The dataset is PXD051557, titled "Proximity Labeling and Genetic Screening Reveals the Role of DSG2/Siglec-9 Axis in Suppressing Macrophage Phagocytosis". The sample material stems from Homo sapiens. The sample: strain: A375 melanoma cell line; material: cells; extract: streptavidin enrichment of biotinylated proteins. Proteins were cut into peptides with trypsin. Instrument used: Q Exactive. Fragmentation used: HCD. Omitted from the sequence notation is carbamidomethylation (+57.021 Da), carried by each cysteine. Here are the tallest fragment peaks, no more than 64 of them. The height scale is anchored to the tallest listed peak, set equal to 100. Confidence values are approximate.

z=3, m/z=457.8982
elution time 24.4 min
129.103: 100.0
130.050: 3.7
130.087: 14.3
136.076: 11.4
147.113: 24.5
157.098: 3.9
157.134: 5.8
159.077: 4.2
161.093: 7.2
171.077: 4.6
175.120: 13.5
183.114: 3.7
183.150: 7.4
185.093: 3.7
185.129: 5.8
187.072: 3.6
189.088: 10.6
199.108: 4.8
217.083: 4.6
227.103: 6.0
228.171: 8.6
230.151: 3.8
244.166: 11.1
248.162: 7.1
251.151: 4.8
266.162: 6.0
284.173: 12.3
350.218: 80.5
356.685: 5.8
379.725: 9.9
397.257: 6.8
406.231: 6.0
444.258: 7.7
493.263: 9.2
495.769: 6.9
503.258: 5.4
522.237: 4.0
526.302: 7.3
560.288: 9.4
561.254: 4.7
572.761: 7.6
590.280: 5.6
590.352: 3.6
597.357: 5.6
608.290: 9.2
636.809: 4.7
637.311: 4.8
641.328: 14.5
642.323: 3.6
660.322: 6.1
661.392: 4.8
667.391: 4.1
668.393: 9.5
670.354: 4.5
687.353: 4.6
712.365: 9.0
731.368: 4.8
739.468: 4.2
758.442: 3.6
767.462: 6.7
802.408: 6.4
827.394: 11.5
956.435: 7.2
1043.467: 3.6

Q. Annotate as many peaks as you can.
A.
| m/z | ion |
|---|---|
| 147.113 | y1 |
| 284.173 | y2 |
| 397.257 | y3 |
| 526.302 | y4 |
| 641.328 | y5 |
| 712.365 | y6 |
| 356.685 | y6(2+) |
| 827.394 | y7 |
| 956.435 | y8 |
| 1043.467 | y9 |
| 522.237 | y9(2+) |
| 572.761 | y10(2+) |
| 636.809 | y11(2+) |
| 228.171 | b2 |
| 660.322 | b6 |
| 129.103 | y1-H2O |
| 130.087 | y1-NH3 |
| 266.162 | y2-H2O |
| 637.311 | y11(2+) isotope |

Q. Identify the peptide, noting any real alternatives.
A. VKTSEDADELHK
Probability: 0.99

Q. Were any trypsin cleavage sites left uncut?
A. Yes, 1; the enzyme did not cut after K2.

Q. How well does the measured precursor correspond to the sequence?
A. Theoretical m/z = 457.8965, thus error = +3.6 ppm.

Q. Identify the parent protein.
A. Nuclear pore complex protein Nup50 (NUP50, Q9UKX7), residues 449 to 460.